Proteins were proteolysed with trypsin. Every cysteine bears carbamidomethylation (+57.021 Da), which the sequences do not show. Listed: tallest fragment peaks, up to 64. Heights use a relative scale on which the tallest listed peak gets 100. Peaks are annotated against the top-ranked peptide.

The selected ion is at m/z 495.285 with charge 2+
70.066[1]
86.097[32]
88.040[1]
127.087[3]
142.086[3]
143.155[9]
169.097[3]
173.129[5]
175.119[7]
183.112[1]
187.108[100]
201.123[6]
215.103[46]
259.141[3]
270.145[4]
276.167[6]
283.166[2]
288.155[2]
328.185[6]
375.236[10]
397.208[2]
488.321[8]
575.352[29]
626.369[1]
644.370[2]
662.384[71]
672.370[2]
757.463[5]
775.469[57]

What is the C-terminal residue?
Arginine [R].

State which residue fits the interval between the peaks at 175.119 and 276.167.
The difference is 101.048, which corresponds to threonine (T), residue mass 101.048.

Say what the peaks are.
175.119,y1 +R
276.167,y2 +T
375.236,y3 +V
488.321,y4 +L
575.352,y5 +S
662.384,y6 +S
775.469,y7 +L
215.103,b2 +DV
328.185,b3 +L
259.141,y2-NH3
644.370,y6-H2O
757.463,y7-H2O
397.208,b4-H2O
88.040,a1
187.108,a2
173.129,internal-LS-CO
183.112,internal-LS-H2O
201.123,internal-LS
270.145,internal-LSS-H2O
288.155,internal-LSS
86.097,L/I immonium

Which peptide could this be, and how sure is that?
* DVLSSLVTR, probability 0.99

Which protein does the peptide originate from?
Protein kinase domain-containing protein (SMACR_02970, A0A8S9A330), residues 526 to 534.

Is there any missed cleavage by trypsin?
None present.

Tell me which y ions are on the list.
y1, y2, y3, y4, y5, y6 and y7.

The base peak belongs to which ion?
m/z 187.108, ion a2, the first 2 residues (DV), charge 1+, minus CO.